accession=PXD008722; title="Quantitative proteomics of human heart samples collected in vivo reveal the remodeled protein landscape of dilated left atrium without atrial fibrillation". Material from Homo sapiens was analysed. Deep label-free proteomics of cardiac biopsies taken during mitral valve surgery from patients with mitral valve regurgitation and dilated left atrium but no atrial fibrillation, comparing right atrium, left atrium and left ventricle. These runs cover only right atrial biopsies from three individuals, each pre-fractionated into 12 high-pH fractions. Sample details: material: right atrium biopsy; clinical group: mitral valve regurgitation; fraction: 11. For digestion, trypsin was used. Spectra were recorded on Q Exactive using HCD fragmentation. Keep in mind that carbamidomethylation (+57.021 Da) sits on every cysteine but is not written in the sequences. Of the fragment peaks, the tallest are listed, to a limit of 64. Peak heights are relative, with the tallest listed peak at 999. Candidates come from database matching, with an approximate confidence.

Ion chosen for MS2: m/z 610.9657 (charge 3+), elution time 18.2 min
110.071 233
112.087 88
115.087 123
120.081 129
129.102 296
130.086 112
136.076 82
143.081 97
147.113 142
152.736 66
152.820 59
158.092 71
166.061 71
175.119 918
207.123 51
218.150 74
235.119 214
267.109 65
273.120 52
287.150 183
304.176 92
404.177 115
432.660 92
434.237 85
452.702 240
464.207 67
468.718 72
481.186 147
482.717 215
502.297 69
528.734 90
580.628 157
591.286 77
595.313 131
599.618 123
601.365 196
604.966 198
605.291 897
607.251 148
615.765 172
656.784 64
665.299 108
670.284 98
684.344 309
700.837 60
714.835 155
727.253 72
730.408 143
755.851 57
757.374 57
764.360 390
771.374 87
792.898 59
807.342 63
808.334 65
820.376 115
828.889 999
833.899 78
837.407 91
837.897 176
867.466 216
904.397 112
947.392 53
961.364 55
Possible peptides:
- FRCPSCRHEVVLDR - 99%
PTMs: only the fixed ones
Calculated monoisotopic mass: 1829.8777 Da
Intensity explained: 65%
Backbone bonds with an ion: 9 of 13
Stretches of unproven order: F1-R2, P4-R7
Fragment annotation: y1 = 175.12 | y4 = 502.30 | y5 = 601.37 | y6 = 730.41 | y7 = 867.47 | y7++ = 434.24 | y11++ = 684.34 | y12++ = 764.36 | b2 = 304.18 | b3 = 464.21 | b7++ = 482.72 | b9++ = 615.77 | b10++ = 665.30 | b11++ = 714.84 | b12++ = 771.37 | b13++ = 828.89 | y1-NH3 = 158.09 | y2-NH3 = 273.12 | y12-NH3++ = 755.85 | y13-NH3++ = 833.90 | b2-NH3 = 287.15 | b7-NH3 = 947.39 | b9-NH3++ = 607.25 | b10-NH3++ = 656.78 | b13-NH3++ = 820.38 | prec-H2O+++ = 604.97 | prec-NH3+++ = 605.29 | internal-HE = 267.11 | imm H = 110.07 | imm R-NH3 = 112.09 | imm F = 120.08